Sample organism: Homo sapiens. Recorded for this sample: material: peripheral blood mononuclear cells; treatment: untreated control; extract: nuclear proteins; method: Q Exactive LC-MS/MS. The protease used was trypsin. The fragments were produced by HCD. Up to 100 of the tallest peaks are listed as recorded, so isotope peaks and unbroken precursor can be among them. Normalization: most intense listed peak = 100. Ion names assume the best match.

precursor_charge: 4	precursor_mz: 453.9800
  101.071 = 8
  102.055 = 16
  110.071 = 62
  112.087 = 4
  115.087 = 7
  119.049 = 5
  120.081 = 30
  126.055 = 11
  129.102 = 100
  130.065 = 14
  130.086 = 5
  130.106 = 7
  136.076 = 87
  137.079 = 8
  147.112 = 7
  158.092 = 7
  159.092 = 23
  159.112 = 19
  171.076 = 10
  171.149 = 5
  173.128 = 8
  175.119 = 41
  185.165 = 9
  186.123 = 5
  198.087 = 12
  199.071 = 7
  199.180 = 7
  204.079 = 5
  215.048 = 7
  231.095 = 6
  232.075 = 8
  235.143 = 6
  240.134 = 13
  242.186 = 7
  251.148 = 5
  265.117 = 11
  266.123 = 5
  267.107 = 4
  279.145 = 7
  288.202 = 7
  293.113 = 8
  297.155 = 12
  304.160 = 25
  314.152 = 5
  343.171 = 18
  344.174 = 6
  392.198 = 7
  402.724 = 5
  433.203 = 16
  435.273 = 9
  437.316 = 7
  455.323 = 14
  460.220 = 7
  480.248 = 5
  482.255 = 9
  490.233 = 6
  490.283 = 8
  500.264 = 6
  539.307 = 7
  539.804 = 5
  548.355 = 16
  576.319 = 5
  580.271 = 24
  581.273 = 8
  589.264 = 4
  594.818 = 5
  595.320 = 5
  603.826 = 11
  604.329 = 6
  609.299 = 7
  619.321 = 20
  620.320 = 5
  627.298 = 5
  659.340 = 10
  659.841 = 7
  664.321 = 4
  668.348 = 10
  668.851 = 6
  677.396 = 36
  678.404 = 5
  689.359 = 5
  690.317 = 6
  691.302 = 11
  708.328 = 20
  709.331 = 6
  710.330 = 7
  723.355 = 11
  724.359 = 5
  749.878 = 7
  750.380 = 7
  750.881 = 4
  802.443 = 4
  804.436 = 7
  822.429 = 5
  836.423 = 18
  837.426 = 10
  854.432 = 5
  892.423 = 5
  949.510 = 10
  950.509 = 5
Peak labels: 175.119 is y1 | 304.160 is y2 | 433.203 is y3 | 580.271 is y4 | 708.328 is y5 | 836.423 is y6 | 949.510 is y7 | 539.307 is y8^2 | 603.826 is y9^2 | 668.348 is y10^2 | 749.878 is y11^2 | 158.092 is y1-NH3 | 690.317 is y5-H2O | 691.302 is y5-NH3 | 594.818 is y9-H2O^2 | 659.340 is y10-H2O^2 | 198.087 is b2-H2O | 199.071 is b2-NH3 | 297.155 is b3-H2O | 460.220 is b4-H2O | 589.264 is b5-H2O | 480.248 is b8-H2O^2 | 101.071 is a1 | 102.055 is imm(E) | 112.087 is imm(R-NH3) | 120.081 is imm(F) | 136.076 is imm(Y) | 137.079 is imm(Y) M+1 | 539.804 is y8^2 M+1 | 581.273 is y4 M+1 | 595.320 is y9-H2O^2 M+1 | 604.329 is y9^2 M+1 | 659.841 is y10-H2O^2 M+1 | 668.851 is y10^2 M+1 | 709.331 is y5 M+1 | 750.380 is y11^2 M+1 | 750.881 is y11^2 M+2 | 837.426 is y6 M+1 | 950.509 is y7 M+1
Proposed sequence: QSVYEEKLKQFEER (90%)
Molecular formula: C80H125N21O27 | Theoretical neutral mass: 1811.9054 Da | Bond coverage: 11 of 13 | Species: Homo sapiens | Precursor neutral mass: 1811.891 Da | Residues the ladder does not order: Q1-V3